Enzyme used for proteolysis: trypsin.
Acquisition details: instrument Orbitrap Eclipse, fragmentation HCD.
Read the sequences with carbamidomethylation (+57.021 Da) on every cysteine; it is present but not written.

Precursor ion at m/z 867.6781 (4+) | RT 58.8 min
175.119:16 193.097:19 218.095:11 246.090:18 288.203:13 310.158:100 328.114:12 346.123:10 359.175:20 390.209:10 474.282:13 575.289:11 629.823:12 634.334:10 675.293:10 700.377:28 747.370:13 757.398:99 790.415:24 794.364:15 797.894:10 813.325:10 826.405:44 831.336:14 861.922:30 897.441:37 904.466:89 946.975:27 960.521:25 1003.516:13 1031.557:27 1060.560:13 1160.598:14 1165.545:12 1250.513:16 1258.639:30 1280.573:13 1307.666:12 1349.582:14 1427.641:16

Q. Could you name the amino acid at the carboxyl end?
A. R, arginine.

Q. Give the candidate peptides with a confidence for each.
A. NMITGTSQADCAVLIVAAGTGEFEAGISKNGQTR
Conf.: 99%

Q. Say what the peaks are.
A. y16^2+ (826.405) | y18^2+ (897.441) | y17^2+ (861.922) | y19^2+ (946.975) | y10 (1031.557) | y9 (960.521) | y7 (790.415) | b3 (359.175) | b2 (246.090) | y1 (175.119) | b12 (1250.513) | b13 (1349.582) | y11 (1160.598) | y14^2+ (747.370) | y20^2+ (1003.516) | y12 (1307.666) | a2 (218.095) | y5 (575.289) | y15^2+ (797.894)

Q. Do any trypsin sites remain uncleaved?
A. Count: 1. Location: after K29.

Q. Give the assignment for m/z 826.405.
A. The peak at m/z 826.405 belongs to y16^2+, i.e. the last 16 residues (GTGEFEAGISKNGQTR), charge 2+.

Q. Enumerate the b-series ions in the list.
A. b2, b3, b12 and b13.